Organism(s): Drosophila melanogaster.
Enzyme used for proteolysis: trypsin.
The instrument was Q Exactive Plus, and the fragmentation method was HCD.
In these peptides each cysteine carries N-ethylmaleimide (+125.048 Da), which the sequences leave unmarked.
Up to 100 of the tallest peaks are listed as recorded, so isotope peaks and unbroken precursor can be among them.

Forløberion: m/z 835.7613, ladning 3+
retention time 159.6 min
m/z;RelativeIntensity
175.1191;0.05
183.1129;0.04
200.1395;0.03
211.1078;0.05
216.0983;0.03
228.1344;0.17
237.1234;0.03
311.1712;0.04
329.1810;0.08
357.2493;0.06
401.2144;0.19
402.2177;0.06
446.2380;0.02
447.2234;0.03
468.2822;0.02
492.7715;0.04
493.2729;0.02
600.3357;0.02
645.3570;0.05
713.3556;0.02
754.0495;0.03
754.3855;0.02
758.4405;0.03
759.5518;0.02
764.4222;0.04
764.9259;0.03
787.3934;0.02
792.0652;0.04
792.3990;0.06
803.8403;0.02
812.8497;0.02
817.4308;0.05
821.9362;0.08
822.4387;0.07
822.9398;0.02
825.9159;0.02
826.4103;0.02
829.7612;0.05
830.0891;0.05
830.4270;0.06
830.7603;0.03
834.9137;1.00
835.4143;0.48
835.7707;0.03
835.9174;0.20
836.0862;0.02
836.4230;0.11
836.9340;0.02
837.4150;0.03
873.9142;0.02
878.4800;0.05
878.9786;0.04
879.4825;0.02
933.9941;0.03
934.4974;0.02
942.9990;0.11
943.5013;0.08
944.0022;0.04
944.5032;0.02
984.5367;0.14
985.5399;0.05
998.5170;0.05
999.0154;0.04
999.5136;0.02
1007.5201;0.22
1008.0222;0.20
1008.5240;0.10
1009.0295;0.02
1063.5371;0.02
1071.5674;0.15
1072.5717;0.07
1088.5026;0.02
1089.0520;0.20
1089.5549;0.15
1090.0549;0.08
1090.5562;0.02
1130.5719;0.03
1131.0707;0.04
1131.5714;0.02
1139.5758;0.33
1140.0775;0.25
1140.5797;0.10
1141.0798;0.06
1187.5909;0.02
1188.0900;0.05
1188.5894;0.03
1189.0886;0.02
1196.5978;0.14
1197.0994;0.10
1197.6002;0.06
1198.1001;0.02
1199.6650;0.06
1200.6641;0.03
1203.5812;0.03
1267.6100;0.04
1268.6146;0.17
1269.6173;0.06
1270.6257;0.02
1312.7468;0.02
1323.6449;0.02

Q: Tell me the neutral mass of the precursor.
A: Multiplying (m/z − 1.00728) by 3 gives a neutral mass of 2504.262 Da.

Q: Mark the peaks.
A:
- 357.2493: y(3)
- 645.3570: y(6)
- 758.4405: y(7)
- 984.5367: y(9)
- 492.7715: y(9)²⁺
- 1071.5674: y(10)
- 1199.6650: y(11)
- 600.3357: y(11)²⁺
- 1312.7468: y(12)
- 764.4222: y(14)²⁺
- 821.9362: y(15)²⁺
- 878.4800: y(16)²⁺
- 942.9990: y(17)²⁺
- 1007.5201: y(18)²⁺
- 1089.0520: y(19)²⁺
- 1139.5758: y(20)²⁺
- 1196.5978: y(21)²⁺
- 228.1344: b(2)
- 329.1810: b(3)
- 933.9941: y(17)-H2O²⁺
- 998.5170: y(18)-H2O²⁺
- 1130.5719: y(20)-H2O²⁺
- 1187.5909: y(21)-H2O²⁺
- 1188.0900: y(21)-NH3²⁺
- 211.1078: b(2)-NH3
- 311.1712: b(3)-H2O
- 200.1395: a(2)
- 829.7612: prec-H2O³⁺
- 216.0983: internal-NT
- 493.2729: y(9)²⁺+i
- 764.9259: y(14)²⁺+i
- 822.4387: y(15)²⁺+i
- 822.9398: y(15)²⁺+2i
- 830.0891: prec-H2O³⁺+i
- 830.4270: prec-H2O³⁺+2i
- 830.7603: prec-H2O³⁺+3i
- 878.9786: y(16)²⁺+i
- 879.4825: y(16)²⁺+2i
- 934.4974: y(17)-H2O²⁺+i
- 943.5013: y(17)²⁺+i
- 944.0022: y(17)²⁺+2i
- 944.5032: y(17)²⁺+3i
- 985.5399: y(9)+i
- 999.0154: y(18)-H2O²⁺+i
- 999.5136: y(18)-H2O²⁺+2i
- 1008.0222: y(18)²⁺+i
- 1008.5240: y(18)²⁺+2i
- 1009.0295: y(18)²⁺+3i
- 1072.5717: y(10)+i
- 1089.5549: y(19)²⁺+i
- 1090.0549: y(19)²⁺+2i
- 1090.5562: y(19)²⁺+3i
- 1131.0707: y(20)-H2O²⁺+i
- 1131.5714: y(20)-H2O²⁺+2i
- 1140.0775: y(20)²⁺+i
- 1140.5797: y(20)²⁺+2i
- 1141.0798: y(20)²⁺+3i
- 1188.5894: y(21)-NH3²⁺+i
- 1189.0886: y(21)-NH3²⁺+2i
- 1197.0994: y(21)²⁺+i
- 1197.6002: y(21)²⁺+2i
- 1198.1001: y(21)²⁺+3i
- 1200.6641: y(11)+i

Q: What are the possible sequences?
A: INTYEEIDNTLKSPEISSNPIK
Match probability: 99%
Competing matches: n/a

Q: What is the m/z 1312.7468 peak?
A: m/z 1312.7468 is due to y(12), that is, the last 12 residues (LKSPEISSNPIK), charge 1+.

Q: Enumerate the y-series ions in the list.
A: y3, y6, y7, y9, y10, y11, y12, y14, y15, y16, y17, y18, y19, y20 and y21.

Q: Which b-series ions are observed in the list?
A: b2 and b3.